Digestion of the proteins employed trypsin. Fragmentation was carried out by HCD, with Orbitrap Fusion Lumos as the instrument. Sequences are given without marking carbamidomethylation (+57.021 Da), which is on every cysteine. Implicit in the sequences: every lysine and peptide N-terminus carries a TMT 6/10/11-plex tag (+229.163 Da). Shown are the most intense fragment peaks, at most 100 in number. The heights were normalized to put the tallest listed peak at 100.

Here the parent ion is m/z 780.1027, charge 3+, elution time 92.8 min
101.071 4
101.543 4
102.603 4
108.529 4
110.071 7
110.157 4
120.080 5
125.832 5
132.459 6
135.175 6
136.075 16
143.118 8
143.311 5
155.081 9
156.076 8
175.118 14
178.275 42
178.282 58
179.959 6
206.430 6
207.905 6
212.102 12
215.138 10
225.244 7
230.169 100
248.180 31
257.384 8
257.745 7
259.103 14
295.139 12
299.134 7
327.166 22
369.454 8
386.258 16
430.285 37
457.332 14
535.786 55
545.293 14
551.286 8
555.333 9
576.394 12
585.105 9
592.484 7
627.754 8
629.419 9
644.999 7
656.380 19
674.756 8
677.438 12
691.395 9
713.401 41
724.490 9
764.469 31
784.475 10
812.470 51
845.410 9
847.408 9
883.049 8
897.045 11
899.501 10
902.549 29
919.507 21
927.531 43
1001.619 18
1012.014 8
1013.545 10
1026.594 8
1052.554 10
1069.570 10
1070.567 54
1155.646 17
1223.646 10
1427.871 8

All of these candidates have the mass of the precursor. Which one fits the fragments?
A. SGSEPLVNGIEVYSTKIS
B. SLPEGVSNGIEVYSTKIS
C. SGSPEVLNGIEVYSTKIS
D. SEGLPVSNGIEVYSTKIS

Choose B, SLPEGVSNGIEVYSTKIS. b and y ions with a match: 9 for A, 13 for B, 9 for C and 11 for D.

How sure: secure, 99%
Annotation: immonium Y 136.075; tag ion 230.169; internal-SNG 259.103; b2 430.285; y3 576.394; b4 656.380; y4 677.438; b5 713.401; y5 764.469; a6 784.475; b6 812.470; b7 899.501; y6 927.531; b8 1013.545; y7 1026.594; b9-H2O 1052.554; b9 1070.567; y8 1155.646